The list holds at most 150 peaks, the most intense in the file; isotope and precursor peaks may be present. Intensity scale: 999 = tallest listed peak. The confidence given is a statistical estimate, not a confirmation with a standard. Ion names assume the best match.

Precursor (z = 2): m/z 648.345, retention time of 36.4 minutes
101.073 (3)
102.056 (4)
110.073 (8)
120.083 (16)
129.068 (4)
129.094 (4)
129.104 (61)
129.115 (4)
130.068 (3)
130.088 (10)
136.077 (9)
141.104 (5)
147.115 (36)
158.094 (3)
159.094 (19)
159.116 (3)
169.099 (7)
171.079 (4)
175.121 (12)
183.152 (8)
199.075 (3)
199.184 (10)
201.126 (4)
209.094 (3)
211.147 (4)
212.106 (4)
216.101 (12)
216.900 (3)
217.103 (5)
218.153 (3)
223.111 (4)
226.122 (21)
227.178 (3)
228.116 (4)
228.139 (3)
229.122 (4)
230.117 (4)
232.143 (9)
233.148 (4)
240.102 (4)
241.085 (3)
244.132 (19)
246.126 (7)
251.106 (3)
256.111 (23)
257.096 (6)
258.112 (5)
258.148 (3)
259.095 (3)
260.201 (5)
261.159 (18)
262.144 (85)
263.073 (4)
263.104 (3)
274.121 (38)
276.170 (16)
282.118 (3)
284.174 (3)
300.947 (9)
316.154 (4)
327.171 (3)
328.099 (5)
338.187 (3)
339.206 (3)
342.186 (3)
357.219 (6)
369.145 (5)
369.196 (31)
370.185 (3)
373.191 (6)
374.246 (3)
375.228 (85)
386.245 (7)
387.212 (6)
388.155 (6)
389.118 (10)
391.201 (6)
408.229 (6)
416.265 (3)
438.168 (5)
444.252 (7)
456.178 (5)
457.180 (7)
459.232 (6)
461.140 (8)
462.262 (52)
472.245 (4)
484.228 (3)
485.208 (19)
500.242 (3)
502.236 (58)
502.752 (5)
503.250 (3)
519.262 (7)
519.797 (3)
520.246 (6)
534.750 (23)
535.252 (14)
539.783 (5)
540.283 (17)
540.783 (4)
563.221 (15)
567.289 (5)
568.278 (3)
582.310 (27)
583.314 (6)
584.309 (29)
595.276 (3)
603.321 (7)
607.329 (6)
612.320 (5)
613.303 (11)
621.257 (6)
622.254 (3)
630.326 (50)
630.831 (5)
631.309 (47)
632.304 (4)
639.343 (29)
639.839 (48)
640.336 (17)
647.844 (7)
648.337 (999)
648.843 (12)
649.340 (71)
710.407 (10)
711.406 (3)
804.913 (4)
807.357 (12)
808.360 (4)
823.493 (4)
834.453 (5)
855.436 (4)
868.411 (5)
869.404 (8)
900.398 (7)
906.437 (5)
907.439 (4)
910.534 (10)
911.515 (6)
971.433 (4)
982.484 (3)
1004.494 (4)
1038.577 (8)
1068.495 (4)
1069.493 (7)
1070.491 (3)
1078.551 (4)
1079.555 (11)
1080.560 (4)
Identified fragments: 175.121 y1, 338.187 y2, 582.310 y4, 710.407 y5, 823.493 y6, 1038.577 y8, 519.797 y8++, 258.112 b2, 158.094 y1-NH3, 240.102 b2-H2O, 241.085 b2-NH3, 369.145 b3-NH3, 456.178 b4-NH3, 568.278 b5-H2O, 101.073 a1, 230.117 a2, 639.343 p-H2O++, 639.839 p-NH3++, 102.056 E immonium, 120.083 F immonium, 129.115 R immonium, 136.077 Y immonium, 583.314 y4 isotope, 640.336 p-NH3++ isotope, 711.406 y5 isotope
Suggested sequence: QEQSLKPFYR
Confidence: probable, 90%
Alternatives: -
Modifications: none | Theoretical neutral mass: 1294.6670 Da | Intensity explained: 9% | Cleavages seen: 6 of 9 | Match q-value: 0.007 | Stretches of unproven order: Q1-E2, Q3-S4, P7-F8

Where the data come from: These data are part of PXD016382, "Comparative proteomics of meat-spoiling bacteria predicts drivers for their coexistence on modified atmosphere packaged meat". Recorded for this sample: material: bacterial cells; medium: meat simulation medium; time: exponential growth phase. Cleaved with trypsin. Fragmentation by HCD; spectra measured on Q Exactive HF-X.